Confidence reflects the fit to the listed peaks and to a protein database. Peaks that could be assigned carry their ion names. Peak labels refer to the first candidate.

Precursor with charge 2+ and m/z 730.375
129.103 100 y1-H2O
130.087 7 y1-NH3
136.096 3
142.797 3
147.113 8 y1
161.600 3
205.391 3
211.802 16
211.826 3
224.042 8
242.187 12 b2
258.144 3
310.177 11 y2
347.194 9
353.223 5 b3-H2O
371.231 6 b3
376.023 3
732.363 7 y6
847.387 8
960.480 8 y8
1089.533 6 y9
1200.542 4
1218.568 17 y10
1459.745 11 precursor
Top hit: IKEELN(deam)GHEVYK, 0.98
Mods: deamidation on N6
Chemical formula: C65H102N16O22
Monoisotopic mass: 1458.7355 Da
Matched intensity: 75%
Protein match: Gluconokinase (gntK, P12011)
Position in protein: 111-122
Taxon: Bacillus subtilis
Measured neutral mass: 1458.735 Da

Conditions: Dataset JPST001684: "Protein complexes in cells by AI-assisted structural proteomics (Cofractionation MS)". The sample analysed here came from Bacillus subtilis subsp. subtilis str. 168. The enzyme used for digestion was trypsin. Mass spectrometer used: Q Exactive.